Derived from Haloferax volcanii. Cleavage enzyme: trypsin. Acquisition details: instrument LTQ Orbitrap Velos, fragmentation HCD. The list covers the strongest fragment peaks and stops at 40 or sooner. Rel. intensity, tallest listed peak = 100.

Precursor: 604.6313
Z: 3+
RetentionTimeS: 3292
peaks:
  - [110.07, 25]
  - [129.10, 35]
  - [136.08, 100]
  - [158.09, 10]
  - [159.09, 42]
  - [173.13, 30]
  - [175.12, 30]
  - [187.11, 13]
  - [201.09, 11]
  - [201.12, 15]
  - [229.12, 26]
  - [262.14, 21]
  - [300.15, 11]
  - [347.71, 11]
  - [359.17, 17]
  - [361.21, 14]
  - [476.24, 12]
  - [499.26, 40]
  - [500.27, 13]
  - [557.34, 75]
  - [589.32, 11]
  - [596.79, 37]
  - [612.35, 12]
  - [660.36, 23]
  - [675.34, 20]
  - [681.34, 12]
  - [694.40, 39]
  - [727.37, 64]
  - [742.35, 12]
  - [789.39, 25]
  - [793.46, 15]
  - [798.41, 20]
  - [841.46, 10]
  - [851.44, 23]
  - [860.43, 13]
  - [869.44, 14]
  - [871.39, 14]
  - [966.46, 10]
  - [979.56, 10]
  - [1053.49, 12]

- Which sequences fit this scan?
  {"GGYKPTANAYEALDVDK": "99%"}

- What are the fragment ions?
  262.14: y2 | 361.21: y3 | 476.24: y4 | 589.32: y5 | 660.36: y6 | 675.34: b7 | 789.39: b8 | 860.43: b9 | 129.10: y1-H2O | 300.15: int ALD | 136.08: imm(Y)

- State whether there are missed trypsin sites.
  None.

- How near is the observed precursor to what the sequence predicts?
  The computed m/z is 604.6319; the error is therefore -0.9 ppm.

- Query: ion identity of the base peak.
  m/z 136.08: imm(Y), the immonium ion of tyrosine.

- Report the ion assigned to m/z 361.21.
  You are looking at y3 at m/z 361.21, which corresponds to the last 3 residues (VDK), charge 1+.